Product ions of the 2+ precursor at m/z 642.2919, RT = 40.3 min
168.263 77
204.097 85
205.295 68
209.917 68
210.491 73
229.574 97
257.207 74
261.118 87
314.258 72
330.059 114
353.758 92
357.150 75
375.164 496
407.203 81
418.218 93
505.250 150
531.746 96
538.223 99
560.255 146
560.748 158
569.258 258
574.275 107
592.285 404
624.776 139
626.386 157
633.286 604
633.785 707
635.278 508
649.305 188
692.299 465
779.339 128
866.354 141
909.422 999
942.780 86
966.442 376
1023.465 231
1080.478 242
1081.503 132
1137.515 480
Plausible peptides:
1) FGGRSSGPYGGGGQ | secure, 99%
Molecular formula: C54H78N18O19 | Monoisotopic mass: 1282.5691 Da | Bonds covered: 10 of 13 | Measured neutral mass: 1282.569 Da
Peak identities:
* 204.097 = y2
* 261.118 = y3
* 375.164 = y5
* 418.218 = b4
* 505.250 = b5
* 531.746 = b12-H2O(2+)
* 538.223 = y6
* 560.255 = b13-H2O(2+)
* 560.748 = b13-NH3(2+)
* 569.258 = b13(2+)
* 574.275 = b6-H2O
* 592.285 = b6
* 633.286 = p-H2O(2+)
* 633.785 = p-NH3(2+)
* 635.278 = y7
* 649.305 = b7
* 692.299 = y8
* 779.339 = y9
* 866.354 = y10
* 909.422 = b9
* 966.442 = b10
* 1023.465 = b11
* 1080.478 = b12
* 1137.515 = b13

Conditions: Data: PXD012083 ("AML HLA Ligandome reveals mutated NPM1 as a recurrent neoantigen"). Species of origin: Homo sapiens. Sample conditions: material: peripheral blood mononuclear cells; clinical group: acute myeloid leukemia; extract: HLA-bound peptides (immunoprecipitation). The workflow contained no protease digestion step. Fragmentation was done with CID.